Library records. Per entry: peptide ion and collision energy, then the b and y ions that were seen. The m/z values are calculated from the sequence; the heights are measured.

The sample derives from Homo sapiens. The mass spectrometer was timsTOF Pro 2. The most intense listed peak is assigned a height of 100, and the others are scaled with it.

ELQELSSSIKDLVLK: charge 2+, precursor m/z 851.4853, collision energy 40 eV
[359.265:45] <y3>|[371.193:55] <b3>|[472.349:81] <y4>|[500.235:42] <b4>|[587.376:19] <y5>|[613.319:30] <b5>|[715.471:100] <y6>|[828.555:29] <y7>|[915.587:33] <y8>|[1002.619:29] <y9>
[1089.651:70] <y10>|[1202.735:15] <y11>|[1230.621:15] <b11>|[1331.778:66] <y12>|[1343.705:56] <b12>

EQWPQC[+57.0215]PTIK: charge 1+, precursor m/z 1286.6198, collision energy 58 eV
[458.297:75] <y4>|[541.241:92] <b4>|[618.328:21] <y5>|[746.387:43] <y6>|[829.330:92] <b6>|[843.439:100] <y7>|[1029.519:19] <y8>|[1140.514:72] <b9>

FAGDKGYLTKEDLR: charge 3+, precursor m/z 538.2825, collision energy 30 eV
[219.113:9] <b2>|[276.134:10] <b3>|[288.203:100] <y2>|[330.687:7] <y5++>|[370.174:14] <b7++>|[381.211:15] <y6++>|[391.161:4] <b4>|[403.230:27] <y3>|[426.716:6] <b8++>|[437.753:14] <y7++>
[519.256:4] <b5>|[519.285:12] <y8++>|[532.273:58] <y4>|[541.287:11] <b10++>|[547.796:21] <y9++>|[576.278:15] <b6>|[605.809:12] <b11++>|[611.843:41] <y10++>|[660.367:49] <y5>|[663.322:7] <b12++>
[669.357:12] <y11++>|[697.867:32] <y12++>|[733.386:35] <y13++>|[739.341:14] <b7>|[761.415:64] <y6>|[852.425:15] <b8>|[874.499:20] <y7>|[953.473:13] <b9>|[1037.563:20] <y8>|[1094.584:34] <y9>
[1222.679:2] <y10>|[1337.706:1] <y11>

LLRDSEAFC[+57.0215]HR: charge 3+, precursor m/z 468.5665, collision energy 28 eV
[236.608:21] <y3++>|[310.142:26] <y4++>|[312.178:40] <y2>|[345.661:12] <y5++>|[383.277:12] <b3>|[472.209:100] <y3>|[498.303:11] <b4>|[585.336:28] <b5>|[589.262:28] <y9++>|[619.277:51] <y4>
[645.804:21] <y10++>|[690.314:33] <y5>|[714.378:83] <b6>|[785.415:28] <b7>|[932.484:10] <b8>|[1021.416:10] <y8>

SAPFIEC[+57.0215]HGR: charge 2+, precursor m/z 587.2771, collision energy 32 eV
[232.140:30] <y2>|[256.129:10] <b3>|[369.199:13] <y3>|[403.198:20] <b4>|[529.230:65] <y4>|[645.324:20] <b6>|[658.273:100] <y5>|[771.357:28] <y6>|[918.425:37] <y7>|[999.435:4] <b9>
[1015.478:70] <y8>

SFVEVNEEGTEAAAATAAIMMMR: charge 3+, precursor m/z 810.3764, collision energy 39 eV
[306.159:56] <y2>|[334.176:67] <b3>|[437.200:22] <y3>|[463.219:100] <b4>|[533.764:28] <y10++>|[562.287:83] <b5>|[568.240:58] <y4>|[676.330:53] <b6>|[681.324:52] <y5>|[752.362:90] <y6>
[823.399:43] <y7>|[924.446:40] <y8>|[934.415:33] <b8>|[934.421:8] <y18++>|[983.955:10] <y19++>|[991.437:20] <b9>|[995.484:64] <y9>|[1048.476:22] <y20++>|[1066.521:17] <y10>|[1092.484:20] <b10>
[1137.558:8] <y11>|[1208.595:10] <y12>|[1221.527:58] <b11>|[1292.564:40] <b12>|[1337.637:17] <y13>|[1363.601:36] <b13>|[1505.675:8] <b15>

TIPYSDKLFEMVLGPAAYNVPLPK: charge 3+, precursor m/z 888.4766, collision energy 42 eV
[215.139:55] <b2>|[244.166:68] <y2>|[312.192:16] <b3>|[334.211:37] <y6++>|[357.250:14] <y3>|[451.261:22] <y8++>|[454.302:51] <y4>|[459.750:24] <b8++>|[533.284:5] <b9++>|[535.306:100] <y10++>
[553.371:24] <y5>|[562.287:29] <b5>|[563.816:40] <y11++>|[597.806:5] <b10++>|[620.358:20] <y12++>|[663.326:60] <b11++>|[667.414:37] <y6>|[669.893:12] <y13++>|[677.314:10] <b6>|[769.402:11] <b13++>
[797.913:72] <b14++>|[830.477:65] <y7>|[901.514:49] <y8>|[918.493:5] <b8>|[972.551:14] <y9>|[999.008:5] <b18++>|[1051.571:11] <y19++>|[1065.562:5] <b9>|[1069.604:53] <y10>|[1105.564:5] <b20++>
[1126.625:57] <y11>|[1176.619:26] <y21++>|[1194.604:13] <b10>|[1210.632:17] <b22++>|[1225.145:36] <y22++>|[1239.710:30] <y12>|[1325.645:15] <b11>|[1338.778:5] <y13>|[1424.713:11] <b12>|[1469.818:5] <y14>
[1537.797:10] <b13>|[1594.819:26] <b14>

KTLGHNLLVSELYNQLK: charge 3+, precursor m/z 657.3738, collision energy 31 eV
[269.161:57] <b5++>|[326.182:58] <b6++>|[343.234:23] <b3>|[382.724:49] <b7++>|[388.255:26] <y3>|[400.255:62] <b4>|[439.266:100] <b8++>|[488.801:58] <b9++>|[502.298:68] <y4>|[532.317:76] <b10++>
[537.314:56] <b5>|[596.838:41] <b11++>|[651.357:47] <b6>|[665.362:73] <y5>|[764.441:37] <b7>|[778.446:26] <y6>|[877.525:23] <b8>|[907.488:20] <y7>|[921.510:75] <y16++>|[976.594:25] <b9>
[994.520:57] <y8>|[1063.626:13] <b10>|[1093.589:48] <y9>|[1206.673:21] <y10>

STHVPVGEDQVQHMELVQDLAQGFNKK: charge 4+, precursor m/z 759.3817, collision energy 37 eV
[275.208:16] <y2>|[297.174:65] <y5++>|[326.146:62] <b3>|[389.251:8] <y3>|[396.722:24] <y7++>|[425.214:100] <b4>|[453.264:38] <y8++>|[461.717:24] <b9++>|[510.777:35] <y9++>|[522.267:25] <b5>
[525.746:15] <b10++>|[536.319:46] <y4>|[574.807:35] <y10++>|[593.341:60] <y5>|[621.336:29] <b6>|[624.341:24] <y11++>|[639.310:27] <b12++>|[680.883:46] <y12++>|[707.839:7] <b13++>|[721.399:25] <y6>
[792.436:77] <y7>|[810.924:31] <y14++>|[837.881:40] <b15++>|[879.454:42] <y15++>|[894.423:32] <b16++>|[905.520:25] <y8>|[943.957:24] <b17++>|[993.017:29] <y17++>|[1020.547:28] <y9>|[1050.485:45] <b10>
[1065.500:26] <b19++>|[1114.560:13] <y19++>|[1148.606:28] <y10>|[1149.553:23] <b11>|[1207.592:13] <y21++>|[1257.126:14] <y22++>|[1360.758:6] <y12>|[1489.801:21] <y13>

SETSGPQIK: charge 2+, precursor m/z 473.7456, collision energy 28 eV
[260.197:38] <y2>|[485.308:36] <y4>|[542.330:79] <y5>|[629.362:100] <y6>|[730.409:89] <y7>

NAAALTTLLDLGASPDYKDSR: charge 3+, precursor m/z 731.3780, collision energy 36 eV
[257.124:52] <b3>|[262.151:58] <y2>|[328.162:87] <b4>|[440.712:25] <y7++>|[441.246:34] <b5>|[505.273:19] <y4>|[548.257:27] <y10++>|[662.312:35] <y12++>|[668.336:45] <y5>|[718.854:100] <y13++>
[775.396:29] <y14++>|[783.363:51] <y6>|[825.920:41] <y15++>|[876.444:29] <y16++>|[880.416:57] <y7>|[932.986:65] <y17++>|[967.448:14] <y8>|[968.505:31] <y18++>|[1004.023:75] <y19++>|[1038.485:27] <y9>
[1095.506:63] <y10>|[1208.591:11] <y11>|[1323.618:36] <y12>|[1436.702:23] <y13>

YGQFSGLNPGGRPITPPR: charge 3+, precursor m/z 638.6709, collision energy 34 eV
[340.708:18] <y6++>|[349.151:21] <b3>|[369.224:22] <y3>|[470.272:40] <y4>|[475.780:37] <y9++>|[496.219:7] <b4>|[524.307:61] <y10++>|[581.328:83] <y11++>|[583.356:34] <y5>|[637.870:45] <y12++>
[666.381:84] <y13++>|[680.409:51] <y6>|[709.897:100] <y14++>|[773.394:18] <b15++>|[783.431:42] <y15++>|[836.510:39] <y7>|[847.460:44] <y16++>|[875.971:42] <y17++>

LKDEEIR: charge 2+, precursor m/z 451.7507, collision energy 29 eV
[288.203:34] <y2>|[417.246:27] <y3>|[546.288:37] <y4>|[661.315:100] <y5>|[728.383:5] <b6>|[789.410:33] <y6>

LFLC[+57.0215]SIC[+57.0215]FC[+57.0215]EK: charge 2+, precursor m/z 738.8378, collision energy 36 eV
[261.160:44] <b2>|[374.244:13] <b3>|[436.186:35] <y3>|[583.254:100] <y4>|[621.307:23] <b5>|[743.285:26] <y5>|[943.401:60] <y7>|[1103.432:44] <y8>|[1216.516:77] <y9>|[1363.584:26] <y10>